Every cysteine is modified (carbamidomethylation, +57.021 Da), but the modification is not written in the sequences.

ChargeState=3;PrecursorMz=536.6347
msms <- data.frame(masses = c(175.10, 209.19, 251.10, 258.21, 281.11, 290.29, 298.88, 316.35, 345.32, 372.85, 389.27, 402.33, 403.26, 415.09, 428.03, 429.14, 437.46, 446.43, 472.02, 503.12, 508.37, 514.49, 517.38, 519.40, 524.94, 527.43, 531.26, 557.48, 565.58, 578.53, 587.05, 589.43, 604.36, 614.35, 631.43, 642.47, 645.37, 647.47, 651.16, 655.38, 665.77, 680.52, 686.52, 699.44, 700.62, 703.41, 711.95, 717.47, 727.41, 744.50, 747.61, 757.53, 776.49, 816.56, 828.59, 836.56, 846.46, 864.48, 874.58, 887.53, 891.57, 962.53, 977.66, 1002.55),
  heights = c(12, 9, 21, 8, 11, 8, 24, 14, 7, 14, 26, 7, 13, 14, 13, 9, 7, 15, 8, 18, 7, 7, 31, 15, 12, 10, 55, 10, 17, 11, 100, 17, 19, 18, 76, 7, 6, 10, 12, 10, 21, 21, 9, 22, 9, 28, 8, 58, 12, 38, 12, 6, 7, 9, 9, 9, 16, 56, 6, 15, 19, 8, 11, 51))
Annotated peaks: [(175.10, "y1"), (209.19, "b2"), (290.29, "y2"), (316.35, "y5^2+"), (372.85, "y6^2+"), (389.27, "y3"), (437.46, "y7-H2O^2+"), (446.43, "y7^2+"), (503.12, "y8^2+"), (517.38, "y4"), (587.05, "y10^2+"), (604.36, "b6"), (614.35, "y5-NH3"), (631.43, "y5"), (651.16, "y11^2+ or b12-H2O^2+"), (699.44, "b7-H2O"), (717.47, "b7 or b13^2+"), (744.50, "y6"), (846.46, "b8-H2O"), (864.48, "b8"), (874.58, "y7-NH3"), (891.57, "y7"), (977.66, "b9")]
ID: EGVKPALFINKVDR plus a sodium ion in place of a proton (+21.982 Da), site not determined
How sure: 0.90
Measured neutral mass: 1606.882 Da

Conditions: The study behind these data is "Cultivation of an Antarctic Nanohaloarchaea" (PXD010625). Cell pellet bead-beaten in RIPA buffer; proteins separated on 3-8% Tris-acetate gel, silver-stained, sliced by size range, reduced, alkylated, trypsin-digested in gel; nanoLC-MS/MS on Orbitrap Fusion Lumos. Protein digestion was performed with trypsin. Note that the instrument was Orbitrap Fusion Lumos. Fragment m/z values are accurate only to about 0.5.